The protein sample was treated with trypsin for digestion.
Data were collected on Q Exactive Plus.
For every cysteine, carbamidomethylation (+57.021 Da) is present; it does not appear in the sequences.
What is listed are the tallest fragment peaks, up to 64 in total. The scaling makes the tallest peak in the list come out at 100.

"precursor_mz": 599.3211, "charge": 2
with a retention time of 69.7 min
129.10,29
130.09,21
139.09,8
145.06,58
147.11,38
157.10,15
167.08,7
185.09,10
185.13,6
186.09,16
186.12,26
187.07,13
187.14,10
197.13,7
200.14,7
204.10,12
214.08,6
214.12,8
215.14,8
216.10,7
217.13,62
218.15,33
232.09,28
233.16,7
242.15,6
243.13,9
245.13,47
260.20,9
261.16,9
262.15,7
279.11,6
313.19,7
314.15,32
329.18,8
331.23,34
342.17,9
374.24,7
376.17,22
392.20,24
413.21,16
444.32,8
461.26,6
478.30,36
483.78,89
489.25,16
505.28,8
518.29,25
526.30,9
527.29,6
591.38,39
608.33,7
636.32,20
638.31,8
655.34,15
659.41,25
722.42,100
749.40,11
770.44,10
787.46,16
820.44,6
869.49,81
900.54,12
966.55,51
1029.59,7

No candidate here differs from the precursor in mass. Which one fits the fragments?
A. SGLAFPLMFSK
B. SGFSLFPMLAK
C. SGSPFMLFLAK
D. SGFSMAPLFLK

C, which is SGSPFMLFLAK. Totals of matched b and y ions: 4 for A, 5 for B, 12 for C and 4 for D.

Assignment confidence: near certain, 99%
Peak identities:
| m/z | ion |
|---|---|
| 147.11 | y1 |
| 218.15 | y2 |
| 331.23 | y3 |
| 478.30 | y4 |
| 591.38 | y5 |
| 722.42 | y6 |
| 869.49 | y7 |
| 966.55 | y8 |
| 483.78 | y8^2 |
| 527.29 | y9^2 |
| 145.06 | b2 |
| 232.09 | b3 |
| 129.10 | y1-H2O |
| 130.09 | y1-NH3 |
| 200.14 | y2-H2O |
| 518.29 | y9-H2O^2 |
| 214.08 | b3-H2O |
| 204.10 | a3 |
| 157.10 | internal SP-CO |
| 167.08 | internal SP-H2O |
| 185.09 | internal SP |
| 185.13 | internal LA |
| 217.13 | internal PF-CO |
| 233.16 | internal LF-CO |
| 245.13 | internal PF |
| 261.16 | internal LF |
| 279.11 | internal FM |
| 374.24 | internal LFL |
| 376.17 | internal PFM |
| 392.20 | internal FML |
| 489.25 | internal PFML |
| 505.28 | internal MLFL |
| 636.32 | internal PFMLF |
| 749.40 | internal PFMLFL |
Looks chimeric with: NVQALEIELQSQLALK/3 at m/z 599.68, with b2 214.12, y2 260.20, b3 342.17, b4 413.21, y4 444.32, b5 526.30, b6 655.34, y6 659.41, y7 787.46, y8 900.54, y9 1029.59